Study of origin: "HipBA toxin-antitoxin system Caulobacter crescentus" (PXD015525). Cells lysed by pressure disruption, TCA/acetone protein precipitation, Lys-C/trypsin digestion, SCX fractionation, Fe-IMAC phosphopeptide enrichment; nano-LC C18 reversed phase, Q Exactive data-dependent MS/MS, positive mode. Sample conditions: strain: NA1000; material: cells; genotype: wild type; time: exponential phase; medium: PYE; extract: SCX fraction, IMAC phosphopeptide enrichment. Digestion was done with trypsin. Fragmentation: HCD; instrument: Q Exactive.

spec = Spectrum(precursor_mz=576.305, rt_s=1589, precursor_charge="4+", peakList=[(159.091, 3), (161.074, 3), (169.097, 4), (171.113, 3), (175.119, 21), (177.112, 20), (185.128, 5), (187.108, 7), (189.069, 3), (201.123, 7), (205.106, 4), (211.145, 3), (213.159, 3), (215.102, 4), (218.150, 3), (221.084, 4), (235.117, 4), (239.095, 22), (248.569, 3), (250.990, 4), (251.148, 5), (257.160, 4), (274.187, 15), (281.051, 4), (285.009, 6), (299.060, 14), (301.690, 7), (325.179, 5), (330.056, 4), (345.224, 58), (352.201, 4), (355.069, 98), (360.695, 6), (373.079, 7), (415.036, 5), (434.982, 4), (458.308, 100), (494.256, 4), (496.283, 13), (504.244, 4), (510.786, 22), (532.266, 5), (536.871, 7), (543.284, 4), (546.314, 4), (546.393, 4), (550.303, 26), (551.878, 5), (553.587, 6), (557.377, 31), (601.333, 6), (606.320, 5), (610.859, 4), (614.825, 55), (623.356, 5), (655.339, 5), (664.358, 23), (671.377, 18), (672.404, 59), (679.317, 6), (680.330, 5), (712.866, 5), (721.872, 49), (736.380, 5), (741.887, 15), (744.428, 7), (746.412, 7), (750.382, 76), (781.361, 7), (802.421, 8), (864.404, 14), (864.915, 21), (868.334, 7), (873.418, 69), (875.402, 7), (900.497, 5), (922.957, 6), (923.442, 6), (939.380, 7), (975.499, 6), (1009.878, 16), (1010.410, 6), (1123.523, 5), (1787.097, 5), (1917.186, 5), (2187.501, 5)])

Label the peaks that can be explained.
[(175.119, "y1+ +R"), (274.187, "y2+ +V"), (345.224, "y3+ +A"), (458.308, "y4+ +I"), (557.377, "y5+ +V"), (672.404, "y6+ +D"), (975.499, "y9+ +DGM"), (352.201, "b6++"), (550.303, "b10++"), (614.825, "b11++ +E"), (664.358, "b12++ +V"), (721.872, "b13++ +D"), (750.382, "b14++ +G"), (873.418, "b16++ +MD"), (922.957, "b17++ +V"), (257.160, "y2-NH3+"), (712.866, "b13-H2O++"), (864.404, "b16-H2O++"), (161.074, "int(GM-CO)"), (169.097, "int(VS-H2O)"), (171.113, "int(AV)"), (185.128, "int(IA)"), (187.108, "int(VS)"), (189.069, "int(GM)"), (211.145, "int(IP)"), (213.159, "int(VI)"), (215.102, "int(VD)")]

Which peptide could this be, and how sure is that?
RGVSFRIPGEEVDGMDVIAVR (99%)

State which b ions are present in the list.
b6, b10, b11, b12, b13, b14, b16 and b17.

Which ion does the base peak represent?
For m/z 458.308, the assignment is y4+: the last 4 residues (IAVR), charge 1+.

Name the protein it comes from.
Pyruvate dehydrogenase E1 component subunit alpha (pdhA, A0A0H3C8U6), residues 214 to 234.

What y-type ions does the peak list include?
y1, y2, y3, y4, y5, y6 and y9.